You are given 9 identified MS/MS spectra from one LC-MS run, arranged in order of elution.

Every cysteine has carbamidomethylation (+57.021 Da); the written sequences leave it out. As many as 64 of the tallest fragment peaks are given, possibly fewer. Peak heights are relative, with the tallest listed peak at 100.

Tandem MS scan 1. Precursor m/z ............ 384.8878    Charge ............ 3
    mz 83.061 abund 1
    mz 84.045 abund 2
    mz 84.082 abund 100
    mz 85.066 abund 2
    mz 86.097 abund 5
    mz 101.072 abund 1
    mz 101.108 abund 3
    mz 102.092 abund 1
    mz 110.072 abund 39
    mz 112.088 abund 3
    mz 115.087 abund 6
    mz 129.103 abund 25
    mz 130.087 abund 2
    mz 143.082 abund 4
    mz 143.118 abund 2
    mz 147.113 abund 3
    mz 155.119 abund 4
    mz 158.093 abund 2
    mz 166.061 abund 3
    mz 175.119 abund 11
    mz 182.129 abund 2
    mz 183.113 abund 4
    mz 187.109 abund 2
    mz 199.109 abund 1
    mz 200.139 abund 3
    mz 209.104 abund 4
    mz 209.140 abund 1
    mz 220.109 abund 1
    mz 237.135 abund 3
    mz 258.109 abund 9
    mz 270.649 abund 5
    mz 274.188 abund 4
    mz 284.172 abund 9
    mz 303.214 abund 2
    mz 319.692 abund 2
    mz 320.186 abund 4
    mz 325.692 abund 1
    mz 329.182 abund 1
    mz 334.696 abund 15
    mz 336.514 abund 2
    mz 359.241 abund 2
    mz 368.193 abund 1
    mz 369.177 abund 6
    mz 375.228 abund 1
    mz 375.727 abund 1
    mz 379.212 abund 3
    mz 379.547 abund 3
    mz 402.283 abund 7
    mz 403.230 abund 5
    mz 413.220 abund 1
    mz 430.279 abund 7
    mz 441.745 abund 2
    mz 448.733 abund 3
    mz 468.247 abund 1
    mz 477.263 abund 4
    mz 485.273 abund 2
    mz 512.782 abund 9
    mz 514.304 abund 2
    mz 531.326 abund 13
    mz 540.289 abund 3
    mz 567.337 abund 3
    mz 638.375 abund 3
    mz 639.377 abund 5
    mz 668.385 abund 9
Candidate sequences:
  KAADVHEVRK	firm
Theoretical neutral mass: 1151.6411 Da | Mass error: +0.4 ppm
What each peak is:
immonium K-NH3 84.082
immonium H 110.072
y1-H2O 129.103
y5²⁺ 334.696
y4 531.326
y5 668.385
int. AAD 258.109
y9²⁺ 512.782
y3 402.283
b4-NH3 369.177
b2-NH3 183.113
y8²⁺ 477.263
y1 147.113
a1 101.108
parent-NH3³⁺+i 379.547
parent-NH3³⁺ 379.212
b2 200.139
immonium R-NH3 112.088
y7²⁺ 441.745
y1-NH3 130.087
immonium E-H2O 84.045
b2-H2O 182.129
y4-NH3 514.304
y2 303.214
b5 485.273
y5-H2O²⁺ 325.692
b5-NH3 468.247
b4-H2O 368.193
y6-H2O²⁺ 375.228

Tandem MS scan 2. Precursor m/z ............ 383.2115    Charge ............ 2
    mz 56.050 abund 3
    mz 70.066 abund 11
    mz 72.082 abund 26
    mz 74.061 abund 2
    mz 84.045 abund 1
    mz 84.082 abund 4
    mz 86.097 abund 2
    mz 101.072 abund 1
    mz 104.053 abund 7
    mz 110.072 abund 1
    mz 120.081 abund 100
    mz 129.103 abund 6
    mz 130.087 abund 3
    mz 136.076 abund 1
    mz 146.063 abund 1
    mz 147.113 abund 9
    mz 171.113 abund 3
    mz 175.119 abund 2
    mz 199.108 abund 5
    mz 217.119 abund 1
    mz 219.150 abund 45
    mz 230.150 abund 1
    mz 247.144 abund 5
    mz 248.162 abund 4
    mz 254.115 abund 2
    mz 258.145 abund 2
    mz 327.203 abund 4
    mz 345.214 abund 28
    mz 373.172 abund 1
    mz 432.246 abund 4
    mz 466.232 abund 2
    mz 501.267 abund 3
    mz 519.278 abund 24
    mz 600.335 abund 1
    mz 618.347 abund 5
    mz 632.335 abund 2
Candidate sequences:
  FVSSPTK	firm
Theoretical neutral mass: 764.4069 Da | Mass error: +2.1 ppm
What each peak is:
immonium F 120.081
a2 219.150
y3 345.214
immonium V 72.082
y5 519.278
immonium P 70.066
y1 147.113
y1-H2O 129.103
int. PT 199.108
y6 618.347
b2 247.144
y3-H2O 327.203
y4 432.246
immonium K-NH3 84.082
y2 248.162
y1-NH3 130.087
int. PT-CO 171.113
y5-H2O 501.267
immonium T 74.061
y2-H2O 230.150
int. SSPT 373.172
y6-H2O 600.335

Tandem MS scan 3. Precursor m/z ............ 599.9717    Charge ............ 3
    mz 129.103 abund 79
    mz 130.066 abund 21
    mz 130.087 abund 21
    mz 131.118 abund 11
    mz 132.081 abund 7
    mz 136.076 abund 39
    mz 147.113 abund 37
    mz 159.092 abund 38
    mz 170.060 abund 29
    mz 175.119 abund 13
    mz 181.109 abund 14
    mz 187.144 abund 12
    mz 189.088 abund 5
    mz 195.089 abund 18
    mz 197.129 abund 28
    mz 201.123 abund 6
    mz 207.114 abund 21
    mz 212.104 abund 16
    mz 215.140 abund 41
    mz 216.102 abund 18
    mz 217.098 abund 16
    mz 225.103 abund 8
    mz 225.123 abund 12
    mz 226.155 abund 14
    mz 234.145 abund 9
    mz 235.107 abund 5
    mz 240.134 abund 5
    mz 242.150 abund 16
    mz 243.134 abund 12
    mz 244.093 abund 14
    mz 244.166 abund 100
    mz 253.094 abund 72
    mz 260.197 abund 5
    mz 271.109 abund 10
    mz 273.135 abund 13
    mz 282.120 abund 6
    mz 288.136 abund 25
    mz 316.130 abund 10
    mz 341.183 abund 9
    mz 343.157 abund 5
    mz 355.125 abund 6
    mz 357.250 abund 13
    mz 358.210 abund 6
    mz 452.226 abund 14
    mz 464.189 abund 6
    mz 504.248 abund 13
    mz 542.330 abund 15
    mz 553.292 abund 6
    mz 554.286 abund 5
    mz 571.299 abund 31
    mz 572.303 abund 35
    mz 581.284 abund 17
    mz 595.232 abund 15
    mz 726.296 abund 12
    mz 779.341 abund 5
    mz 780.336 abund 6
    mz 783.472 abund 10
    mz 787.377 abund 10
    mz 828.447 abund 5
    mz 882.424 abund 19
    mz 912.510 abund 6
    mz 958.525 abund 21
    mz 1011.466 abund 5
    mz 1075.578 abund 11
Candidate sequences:
  HDPNMKYELQLANPK	firm
Theoretical neutral mass: 1796.8880 Da | Mass error: +3.0 ppm
What each peak is:
y2 244.166
y1-H2O 129.103
b2 253.094
immonium Y 136.076
y1 147.113
y1-NH3 130.087
b5 595.232
y5 542.330
y2-H2O 226.155
y9 1075.578
y7 783.472
y3-NH3 341.183
b4 464.189
y3 358.210
y8 912.510
y14³⁺ 554.286

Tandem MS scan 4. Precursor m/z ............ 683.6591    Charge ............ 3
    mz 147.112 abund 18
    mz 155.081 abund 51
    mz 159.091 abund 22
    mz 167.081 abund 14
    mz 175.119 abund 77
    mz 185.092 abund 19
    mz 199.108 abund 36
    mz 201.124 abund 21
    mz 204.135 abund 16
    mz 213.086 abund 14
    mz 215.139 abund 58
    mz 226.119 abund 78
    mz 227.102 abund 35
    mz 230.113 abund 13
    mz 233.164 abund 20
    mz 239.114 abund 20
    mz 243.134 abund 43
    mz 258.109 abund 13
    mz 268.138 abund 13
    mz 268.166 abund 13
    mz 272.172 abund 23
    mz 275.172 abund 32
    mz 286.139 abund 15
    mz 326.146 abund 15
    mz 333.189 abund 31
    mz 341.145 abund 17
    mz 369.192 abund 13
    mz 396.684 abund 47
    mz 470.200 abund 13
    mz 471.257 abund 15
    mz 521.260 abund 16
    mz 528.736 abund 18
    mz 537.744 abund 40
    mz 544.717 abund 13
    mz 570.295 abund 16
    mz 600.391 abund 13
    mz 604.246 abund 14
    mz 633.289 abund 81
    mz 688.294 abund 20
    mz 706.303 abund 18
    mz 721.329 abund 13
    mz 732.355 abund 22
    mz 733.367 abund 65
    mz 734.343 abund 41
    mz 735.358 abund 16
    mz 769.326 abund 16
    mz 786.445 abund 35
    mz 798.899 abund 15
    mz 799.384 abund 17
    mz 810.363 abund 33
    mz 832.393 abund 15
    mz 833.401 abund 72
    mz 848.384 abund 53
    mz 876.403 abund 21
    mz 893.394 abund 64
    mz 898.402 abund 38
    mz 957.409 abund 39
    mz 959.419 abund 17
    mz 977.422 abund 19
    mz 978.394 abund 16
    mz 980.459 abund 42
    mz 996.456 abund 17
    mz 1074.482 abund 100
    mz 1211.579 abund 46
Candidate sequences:
  VSGISM(ox)DVAVPENTGQDSAR	good
Theoretical neutral mass: 2047.9480 Da | Mass error: +3.6 ppm
What each peak is:
y10 1074.482
y6 633.289
b3-H2O 226.119
y1 175.119
y8 848.384
y7 734.343
y10²⁺ 537.744
y3 333.189
b9 876.403
b7-H2O 688.294
y9 977.422
b7 706.303
y10-H2O²⁺ 528.736
y9-H2O 959.419
int. PEN 341.145
int. DVA 286.139
int. AVP 268.166
y14-NH3²⁺ 721.329

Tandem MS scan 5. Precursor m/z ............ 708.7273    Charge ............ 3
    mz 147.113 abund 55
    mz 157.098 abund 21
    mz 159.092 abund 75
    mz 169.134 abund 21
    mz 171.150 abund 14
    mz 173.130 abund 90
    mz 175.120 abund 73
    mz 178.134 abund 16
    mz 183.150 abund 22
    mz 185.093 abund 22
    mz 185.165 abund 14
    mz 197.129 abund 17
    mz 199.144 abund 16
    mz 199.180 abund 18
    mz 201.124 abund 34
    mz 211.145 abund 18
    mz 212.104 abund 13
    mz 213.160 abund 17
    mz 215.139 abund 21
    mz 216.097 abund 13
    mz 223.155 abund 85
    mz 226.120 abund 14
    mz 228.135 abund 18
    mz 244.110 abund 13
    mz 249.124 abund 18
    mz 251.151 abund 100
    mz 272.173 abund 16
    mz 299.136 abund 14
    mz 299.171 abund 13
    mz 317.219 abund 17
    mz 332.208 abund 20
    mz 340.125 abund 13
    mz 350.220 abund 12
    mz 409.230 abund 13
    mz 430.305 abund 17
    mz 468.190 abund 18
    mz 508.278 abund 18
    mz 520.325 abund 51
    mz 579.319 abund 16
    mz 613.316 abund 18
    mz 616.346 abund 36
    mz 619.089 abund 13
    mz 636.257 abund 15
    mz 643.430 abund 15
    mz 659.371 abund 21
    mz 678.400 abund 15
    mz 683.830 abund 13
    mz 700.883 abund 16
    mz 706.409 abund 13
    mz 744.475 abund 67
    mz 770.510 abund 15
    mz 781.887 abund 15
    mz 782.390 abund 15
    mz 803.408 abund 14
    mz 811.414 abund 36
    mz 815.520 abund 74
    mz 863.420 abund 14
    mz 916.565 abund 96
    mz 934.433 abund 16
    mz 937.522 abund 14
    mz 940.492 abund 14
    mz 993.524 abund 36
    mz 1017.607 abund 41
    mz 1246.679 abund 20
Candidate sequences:
  HLVGLWTADNTTATNLLKR	firm
Theoretical neutral mass: 2123.1487 Da | Mass error: +5.3 ppm
What each peak is:
b2 251.151
y8 916.565
a2 223.155
immonium W 159.092
y7 815.520
y1 175.120
y6 744.475
b5 520.325
y9 1017.607
b9 993.524
y12²⁺ 659.371
int. VG 157.098
b3-H2O 332.208
y11 1246.679
int. NL 228.135
int. LV 213.160
y13-H2O²⁺ 700.883
y5 643.430
y17²⁺ 937.522
int. LV-CO 185.165
b6 706.409
int. NT 216.097
b3 350.220

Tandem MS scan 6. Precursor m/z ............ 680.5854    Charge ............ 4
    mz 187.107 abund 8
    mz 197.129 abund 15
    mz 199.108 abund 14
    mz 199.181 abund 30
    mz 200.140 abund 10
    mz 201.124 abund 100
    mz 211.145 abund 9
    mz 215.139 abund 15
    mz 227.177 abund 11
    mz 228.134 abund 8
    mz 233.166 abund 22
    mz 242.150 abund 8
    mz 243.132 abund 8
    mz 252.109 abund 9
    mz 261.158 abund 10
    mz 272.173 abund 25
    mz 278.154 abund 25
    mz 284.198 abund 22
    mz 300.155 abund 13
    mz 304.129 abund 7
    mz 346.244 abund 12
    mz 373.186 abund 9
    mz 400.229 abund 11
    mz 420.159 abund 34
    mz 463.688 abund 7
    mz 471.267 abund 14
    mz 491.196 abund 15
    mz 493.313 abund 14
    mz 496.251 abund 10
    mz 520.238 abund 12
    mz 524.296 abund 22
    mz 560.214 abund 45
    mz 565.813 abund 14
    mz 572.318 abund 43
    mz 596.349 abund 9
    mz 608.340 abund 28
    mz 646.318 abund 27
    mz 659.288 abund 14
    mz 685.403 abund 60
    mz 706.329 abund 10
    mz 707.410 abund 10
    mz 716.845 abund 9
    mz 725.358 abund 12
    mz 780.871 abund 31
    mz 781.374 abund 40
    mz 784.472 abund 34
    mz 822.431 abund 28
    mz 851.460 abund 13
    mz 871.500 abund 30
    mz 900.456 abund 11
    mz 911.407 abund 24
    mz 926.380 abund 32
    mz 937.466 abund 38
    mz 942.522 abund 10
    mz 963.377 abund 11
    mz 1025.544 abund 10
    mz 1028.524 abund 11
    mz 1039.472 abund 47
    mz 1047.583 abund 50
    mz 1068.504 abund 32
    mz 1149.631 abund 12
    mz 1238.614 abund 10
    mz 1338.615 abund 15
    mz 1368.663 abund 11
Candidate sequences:
  TVLSANADHMAQIEGLMDDVDFKAK	good
Theoretical neutral mass: 2718.2993 Da | Mass error: +4.8 ppm
What each peak is:
b2 201.124
y8 937.466
y9 1068.504
y5 608.340
y7 822.431
y4 493.313
int. IEG 300.155
y3 346.244
y6 707.410
y2-H2O 200.140
y11 1238.614

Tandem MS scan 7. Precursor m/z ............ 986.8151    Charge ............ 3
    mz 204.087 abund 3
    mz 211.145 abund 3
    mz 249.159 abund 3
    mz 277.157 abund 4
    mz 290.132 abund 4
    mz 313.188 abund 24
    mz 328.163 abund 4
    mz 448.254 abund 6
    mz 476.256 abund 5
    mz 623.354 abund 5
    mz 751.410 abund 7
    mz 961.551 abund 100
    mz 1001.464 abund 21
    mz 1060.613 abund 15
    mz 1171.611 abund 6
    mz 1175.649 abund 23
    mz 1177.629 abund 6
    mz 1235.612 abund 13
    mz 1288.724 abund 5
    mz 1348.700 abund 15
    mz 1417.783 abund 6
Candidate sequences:
  AQLYIDCDKM(ox)ESAELDVPIQSIFTR	good
Theoretical neutral mass: 2957.4151 Da | Mass error: +2.8 ppm
What each peak is:
y8 961.551
b3 313.188
y10 1175.649
y9 1060.613
y6 751.410
a4 448.254
y12 1417.783
y5 623.354
b4 476.256
y11 1288.724
int. LY 277.157
int. LY-CO 249.159
int. PI 211.145

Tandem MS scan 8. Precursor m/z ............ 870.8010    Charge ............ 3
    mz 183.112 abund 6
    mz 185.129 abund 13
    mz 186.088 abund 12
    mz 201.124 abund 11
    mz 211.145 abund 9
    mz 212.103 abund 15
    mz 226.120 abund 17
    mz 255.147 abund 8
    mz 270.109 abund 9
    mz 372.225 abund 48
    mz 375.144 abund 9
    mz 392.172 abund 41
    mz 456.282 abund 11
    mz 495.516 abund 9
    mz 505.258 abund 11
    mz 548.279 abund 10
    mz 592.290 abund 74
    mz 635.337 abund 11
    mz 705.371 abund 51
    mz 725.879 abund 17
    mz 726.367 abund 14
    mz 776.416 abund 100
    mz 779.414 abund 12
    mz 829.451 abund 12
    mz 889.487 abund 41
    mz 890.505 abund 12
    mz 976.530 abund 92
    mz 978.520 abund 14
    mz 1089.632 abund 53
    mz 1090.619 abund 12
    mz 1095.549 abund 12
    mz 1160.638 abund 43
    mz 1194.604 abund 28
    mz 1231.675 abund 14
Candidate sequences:
  GETVLIHSGSGGVGQAAISIALSLGCR	good
Theoretical neutral mass: 2609.3595 Da | Mass error: +8.3 ppm
What each peak is:
y7 776.416
y9 976.530
y5 592.290
y6 705.371
y11 1160.638
y8 889.487
y3 392.172
b13 1194.604
b16²⁺ 725.879
y12 1231.675
int. AI 185.129
b12 1095.549
int. GQ 186.088
int. TV 201.124
y4 505.258
b12²⁺ 548.279
b3-H2O 270.109
y3-NH3 375.144
int. TV-H2O 183.112

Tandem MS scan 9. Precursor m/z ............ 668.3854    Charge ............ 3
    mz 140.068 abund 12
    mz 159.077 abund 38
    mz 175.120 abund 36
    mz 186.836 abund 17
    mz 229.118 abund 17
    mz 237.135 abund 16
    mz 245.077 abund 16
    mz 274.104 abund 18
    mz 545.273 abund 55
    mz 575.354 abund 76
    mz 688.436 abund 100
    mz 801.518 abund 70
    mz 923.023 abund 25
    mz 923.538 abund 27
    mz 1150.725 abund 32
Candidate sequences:
  SADETIHVVHLILSSLLR	good
Theoretical neutral mass: 2002.1211 Da | Mass error: +6.6 ppm
What each peak is:
y6 688.436
y5 575.354
y7 801.518
b10²⁺ 545.273
b2 159.077
y1 175.120
y10 1150.725
b3 274.104
int. DE 245.077
int. HV 237.135

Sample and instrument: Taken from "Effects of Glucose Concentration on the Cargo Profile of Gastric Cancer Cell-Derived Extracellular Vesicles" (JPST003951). Sample organism: Mus musculus. Proteins were subjected to digestion with trypsin. Data acquired on Q Exactive.